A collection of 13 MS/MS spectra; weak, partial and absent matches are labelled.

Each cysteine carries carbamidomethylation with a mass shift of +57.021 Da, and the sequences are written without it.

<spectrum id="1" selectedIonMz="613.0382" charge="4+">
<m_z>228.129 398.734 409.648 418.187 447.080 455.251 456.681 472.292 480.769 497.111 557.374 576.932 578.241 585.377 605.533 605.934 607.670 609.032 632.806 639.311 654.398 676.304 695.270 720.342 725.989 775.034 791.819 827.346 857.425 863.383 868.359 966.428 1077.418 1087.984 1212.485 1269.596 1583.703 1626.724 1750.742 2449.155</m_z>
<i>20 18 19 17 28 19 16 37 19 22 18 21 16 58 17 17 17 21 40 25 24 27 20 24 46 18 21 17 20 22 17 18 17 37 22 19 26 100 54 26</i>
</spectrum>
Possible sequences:
1) KFPVLNPATEEVICHVEEGDK with a calcium ion in place of two protons (+37.947 Da) (unlocalised): tentative
Interpreted peaks: {"y6": 676.304, "y13^2+": 791.819, "y14^2+": 827.346, "y15": 1750.742, "b4": 472.292, "b5": 585.377, "b7^2+": 398.734, "b11^2+": 632.806, "prec": 2449.155}

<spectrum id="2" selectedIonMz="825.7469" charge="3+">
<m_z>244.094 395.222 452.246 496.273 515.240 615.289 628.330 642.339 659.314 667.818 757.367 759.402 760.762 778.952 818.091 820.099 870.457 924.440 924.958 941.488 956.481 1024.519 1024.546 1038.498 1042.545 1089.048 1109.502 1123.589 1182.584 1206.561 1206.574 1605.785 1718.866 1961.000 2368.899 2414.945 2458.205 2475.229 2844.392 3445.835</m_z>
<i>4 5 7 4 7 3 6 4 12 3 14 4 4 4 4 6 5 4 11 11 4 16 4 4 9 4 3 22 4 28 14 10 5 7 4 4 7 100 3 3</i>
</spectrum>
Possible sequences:
1) LNATN[Deamidated]IELATVQPGQNFHMFTK: fairly confident
2) LN[Deamidated]ATNIELATVQPGQNFHMFTK: doubtful
The site of the modification is ambiguous.
Interpreted peaks for the first candidate: {"y3": 395.222, "y7": 924.440, "y9": 1109.502, "y10": 1206.574, "y11^2+": 667.818, "y14": 1605.785, "y15": 1718.866, "y17": 1961.000, "y18^2+": 1038.498, "y19^2+": 1089.048, "b5": 515.240, "b6": 628.330, "b7": 757.367, "b8": 870.457, "b9": 941.488, "b10": 1042.545, "y11-NH3^2+": 659.314, "b10-H2O": 1024.519, "b11-H2O": 1123.589, "prec": 2475.229}

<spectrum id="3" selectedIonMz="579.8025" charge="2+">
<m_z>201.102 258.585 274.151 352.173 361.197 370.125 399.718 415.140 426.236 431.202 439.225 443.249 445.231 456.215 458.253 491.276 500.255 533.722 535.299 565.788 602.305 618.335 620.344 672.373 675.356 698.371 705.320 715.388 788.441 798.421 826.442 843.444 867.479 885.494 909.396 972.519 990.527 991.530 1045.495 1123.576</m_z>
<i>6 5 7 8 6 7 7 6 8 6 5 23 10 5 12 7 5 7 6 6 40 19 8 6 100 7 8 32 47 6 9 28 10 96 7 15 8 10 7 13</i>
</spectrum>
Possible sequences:
1) WSPIGGSLWR: confident
Interpreted peaks: {"y2": 361.197, "y5": 618.335, "y6": 675.356, "y7": 788.441, "y8": 885.494, "y8^2+": 443.249, "y9": 972.519, "b8": 798.421, "y8-H2O": 867.479}

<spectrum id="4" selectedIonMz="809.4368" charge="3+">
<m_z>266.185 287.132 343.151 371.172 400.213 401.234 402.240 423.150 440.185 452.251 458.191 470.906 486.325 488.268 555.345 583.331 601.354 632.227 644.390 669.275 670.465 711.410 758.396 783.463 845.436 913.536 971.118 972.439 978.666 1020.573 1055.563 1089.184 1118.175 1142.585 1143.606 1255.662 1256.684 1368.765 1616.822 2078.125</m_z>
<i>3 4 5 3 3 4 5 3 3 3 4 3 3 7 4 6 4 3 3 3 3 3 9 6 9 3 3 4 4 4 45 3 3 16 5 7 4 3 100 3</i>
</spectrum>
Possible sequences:
1) GNSAGAISISSLILSPLSADLFHR: fairly confident
Interpreted peaks: {"y6": 758.396, "y7": 845.436, "y9": 1055.563, "y10": 1142.585, "y11": 1255.662, "y12": 1368.765, "y19^2+": 1020.573, "b6": 458.191, "b6-H2O": 440.185, "SAGA internal": 287.132}

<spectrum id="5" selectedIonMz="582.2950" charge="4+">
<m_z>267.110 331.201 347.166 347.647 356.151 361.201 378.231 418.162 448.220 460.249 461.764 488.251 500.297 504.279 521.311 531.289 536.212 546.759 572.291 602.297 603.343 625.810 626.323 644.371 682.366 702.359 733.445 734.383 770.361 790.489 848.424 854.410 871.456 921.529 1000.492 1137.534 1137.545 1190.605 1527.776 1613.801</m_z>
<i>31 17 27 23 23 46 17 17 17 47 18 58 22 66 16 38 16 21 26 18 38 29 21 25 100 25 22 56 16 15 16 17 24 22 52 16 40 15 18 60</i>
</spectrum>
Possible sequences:
1) AGT[Dehydrated]YLPQSYLIHEHMVITDR: leaning
2) AGTYLPQS[Dehydrated]YLIHEHMVITDR: doubtful
The site of the modification is ambiguous.
Interpreted peaks for the first candidate: {"y4": 504.279, "y5": 603.343, "y6": 734.383, "y7": 871.456, "y8": 1000.492, "y9": 1137.545, "y10^2+": 625.810, "y11^2+": 682.366, "y13": 1613.801, "b5": 488.251, "y7-NH3": 854.410, "HE internal": 267.110}

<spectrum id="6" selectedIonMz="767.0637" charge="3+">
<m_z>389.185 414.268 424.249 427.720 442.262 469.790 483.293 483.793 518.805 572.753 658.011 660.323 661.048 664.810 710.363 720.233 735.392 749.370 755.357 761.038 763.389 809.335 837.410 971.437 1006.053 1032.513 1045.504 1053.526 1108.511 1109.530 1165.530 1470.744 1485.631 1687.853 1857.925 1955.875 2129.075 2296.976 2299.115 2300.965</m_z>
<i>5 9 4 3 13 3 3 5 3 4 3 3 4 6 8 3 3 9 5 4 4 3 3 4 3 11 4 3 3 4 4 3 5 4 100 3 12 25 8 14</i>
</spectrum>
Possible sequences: unknown

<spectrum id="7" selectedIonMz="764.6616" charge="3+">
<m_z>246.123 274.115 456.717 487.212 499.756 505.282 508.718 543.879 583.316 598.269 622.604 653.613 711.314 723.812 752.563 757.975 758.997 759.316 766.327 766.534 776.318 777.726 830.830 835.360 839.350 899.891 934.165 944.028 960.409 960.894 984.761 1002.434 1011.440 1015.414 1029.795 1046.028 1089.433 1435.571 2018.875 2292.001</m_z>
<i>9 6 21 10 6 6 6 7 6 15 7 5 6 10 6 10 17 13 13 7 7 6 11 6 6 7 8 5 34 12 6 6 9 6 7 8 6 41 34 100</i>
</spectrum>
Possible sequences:
1) CLVNQEIPN[Deamidated]HCSSEDFWR: tentative
Interpreted peaks: {"y11": 1435.571, "y13^2+": 839.350, "y15^2+": 960.409, "y16": 2018.875, "b14^2+": 835.360, "y12-NH3^2+": 766.327, "y13-NH3^2+": 830.830, "b5-NH3": 598.269, "a2": 246.123, "prec-NH3^3+": 758.997, "prec": 2292.001}

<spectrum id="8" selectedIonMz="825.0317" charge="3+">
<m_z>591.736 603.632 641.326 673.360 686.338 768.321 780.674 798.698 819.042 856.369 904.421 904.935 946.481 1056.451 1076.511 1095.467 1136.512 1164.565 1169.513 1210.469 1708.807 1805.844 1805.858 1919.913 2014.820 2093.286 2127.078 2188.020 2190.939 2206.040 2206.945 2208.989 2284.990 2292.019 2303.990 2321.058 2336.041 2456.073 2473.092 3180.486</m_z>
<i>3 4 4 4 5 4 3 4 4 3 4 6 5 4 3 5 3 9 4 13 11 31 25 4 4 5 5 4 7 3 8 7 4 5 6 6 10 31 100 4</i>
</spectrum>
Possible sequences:
1) HPDEM[Oxidation]FWNHVSMCIVN[Deamidated]GGGIR: tentative
2) HP[Oxidation]DEMFWNHVSMCIVN[Deamidated]GGGIR: doubtful
3) HPDEMFW[Oxidation]NHVSMCIVN[Deamidated]GGGIR: doubtful
The site of the modification is ambiguous.
Interpreted peaks for the first candidate: {"y7": 673.360, "y9": 946.481, "y11": 1164.565, "y20": 2336.041, "b9": 1210.469, "b16": 2014.820, "prec-H2O^3+": 819.042, "prec": 2473.092}

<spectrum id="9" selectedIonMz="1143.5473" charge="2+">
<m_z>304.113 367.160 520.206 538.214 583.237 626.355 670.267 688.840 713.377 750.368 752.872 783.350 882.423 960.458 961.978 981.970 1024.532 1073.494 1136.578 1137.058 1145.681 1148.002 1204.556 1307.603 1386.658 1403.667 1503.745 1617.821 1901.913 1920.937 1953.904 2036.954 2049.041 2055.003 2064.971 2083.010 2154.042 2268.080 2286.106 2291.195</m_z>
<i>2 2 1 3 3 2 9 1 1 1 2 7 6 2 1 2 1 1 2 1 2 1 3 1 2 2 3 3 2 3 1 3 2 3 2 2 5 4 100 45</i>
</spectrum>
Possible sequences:
1) GKPTLESSSDAMTVVLSTDYAN: confident
Interpreted peaks: {"y3": 367.160, "y5": 583.237, "y6": 670.267, "y7": 783.350, "y8": 882.423, "b6": 626.355, "b7": 713.377, "b11": 1073.494, "b12": 1204.556, "b15": 1503.745, "b19^2+": 960.458, "b20": 2083.010, "b21": 2154.042, "b14-H2O": 1386.658, "b19-H2O": 1901.913, "b20-H2O": 2064.971, "a20": 2055.003, "ESS internal": 304.113}

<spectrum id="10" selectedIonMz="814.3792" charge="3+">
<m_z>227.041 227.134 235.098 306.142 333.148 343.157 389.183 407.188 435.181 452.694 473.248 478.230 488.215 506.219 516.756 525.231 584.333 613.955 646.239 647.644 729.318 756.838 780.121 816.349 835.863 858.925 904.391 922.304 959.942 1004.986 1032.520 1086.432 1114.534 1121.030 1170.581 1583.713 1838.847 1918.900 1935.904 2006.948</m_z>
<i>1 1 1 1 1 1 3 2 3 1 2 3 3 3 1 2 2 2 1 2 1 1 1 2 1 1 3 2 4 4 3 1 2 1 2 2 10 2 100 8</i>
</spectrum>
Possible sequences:
1) EAAYAPPASGNQN[Deamidated]HPGMYPVSGPK: tentative
2) EAAYAPPASGN[Deamidated]QNHPGMYPVSGPK: tentative
3) EAAYAPPASGNQ[Deamidated]NHPGMYPVSGPK: doubtful
The site of the modification is ambiguous.
Interpreted peaks for the first candidate: {"y6": 584.333, "y10": 1032.520, "y10^2+": 516.756, "y15": 1583.713, "y16^2+": 835.863, "y18": 1838.847, "y19": 1935.904, "y20": 2006.948, "y22^2+": 1121.030, "b4": 435.181, "b5": 506.219, "y2-NH3": 227.134, "y19-NH3": 1918.900, "y19-NH3^2+": 959.942, "b5-H2O": 488.215, "a4": 407.188, "a5": 478.230, "AAY internal": 306.142}

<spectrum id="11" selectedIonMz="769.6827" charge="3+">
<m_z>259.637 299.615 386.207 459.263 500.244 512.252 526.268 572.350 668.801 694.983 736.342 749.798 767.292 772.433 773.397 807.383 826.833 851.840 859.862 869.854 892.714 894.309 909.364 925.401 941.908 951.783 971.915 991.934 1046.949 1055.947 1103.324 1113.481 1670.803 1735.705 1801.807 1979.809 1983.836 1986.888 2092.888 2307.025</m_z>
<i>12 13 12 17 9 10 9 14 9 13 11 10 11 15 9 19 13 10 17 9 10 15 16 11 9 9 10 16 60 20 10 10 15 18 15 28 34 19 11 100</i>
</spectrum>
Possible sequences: not identified

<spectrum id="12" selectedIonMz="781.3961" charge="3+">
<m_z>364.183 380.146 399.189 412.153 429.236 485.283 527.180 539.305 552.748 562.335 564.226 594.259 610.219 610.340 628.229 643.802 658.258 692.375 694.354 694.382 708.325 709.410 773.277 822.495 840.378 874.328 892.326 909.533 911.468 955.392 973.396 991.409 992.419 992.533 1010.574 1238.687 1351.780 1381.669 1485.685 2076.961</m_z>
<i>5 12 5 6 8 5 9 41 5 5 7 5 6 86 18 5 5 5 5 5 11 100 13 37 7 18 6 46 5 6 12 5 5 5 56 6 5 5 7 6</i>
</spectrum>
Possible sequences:
1) TDYM[Oxidation]TYTVIDITSLVAGAVHR: confident
Interpreted peaks: {"y5": 539.305, "y6": 610.340, "y7": 709.410, "y8": 822.495, "y9": 909.533, "y10": 1010.574, "y11^2+": 562.335, "y12": 1238.687, "y13": 1351.780, "b3": 380.146, "b4": 527.180, "b5": 628.229, "b8": 991.409, "b5-CH4SO": 564.226, "b5-H2O": 610.219, "b6-H2O": 773.277, "b7-H2O": 874.328, "b8-H2O": 973.396, "YM[Oxidation]T internal": 412.153, "TVID internal": 429.236, "b8 M+1": 992.419}

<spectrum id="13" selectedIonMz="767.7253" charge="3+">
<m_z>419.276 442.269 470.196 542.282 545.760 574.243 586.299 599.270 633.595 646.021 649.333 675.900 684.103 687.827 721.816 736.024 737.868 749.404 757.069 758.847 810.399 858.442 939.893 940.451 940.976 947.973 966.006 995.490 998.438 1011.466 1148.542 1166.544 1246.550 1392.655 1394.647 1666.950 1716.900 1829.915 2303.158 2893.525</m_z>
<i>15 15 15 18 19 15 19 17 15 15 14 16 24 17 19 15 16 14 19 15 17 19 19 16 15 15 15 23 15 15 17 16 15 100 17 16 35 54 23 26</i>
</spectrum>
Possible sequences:
1) GPAFVNPLIPEN[Deamidated]KEEEELFK: leaning
Interpreted peaks: {"y11": 1392.655, "y14^2+": 858.442, "y15": 1829.915, "b6": 586.299, "y9-H2O": 1148.542, "y11-H2O^2+": 687.827, "b15-NH3^2+": 810.399, "b18-H2O^2+": 995.490, "PEN[Deamidated]KE internal": 599.270}

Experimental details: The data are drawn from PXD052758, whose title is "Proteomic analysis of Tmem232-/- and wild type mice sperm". Sample organism: Mus musculus. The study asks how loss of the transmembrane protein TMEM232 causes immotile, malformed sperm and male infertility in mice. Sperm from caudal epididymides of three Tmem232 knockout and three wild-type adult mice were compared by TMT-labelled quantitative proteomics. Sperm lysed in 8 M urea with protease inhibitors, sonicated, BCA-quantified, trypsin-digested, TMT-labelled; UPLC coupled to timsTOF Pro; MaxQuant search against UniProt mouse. The digest was prepared with trypsin. The peptides were measured on timsTOF Pro. The peak lists were processed by MaxQuant, which moves fragments of known charge to their 1+ m/z.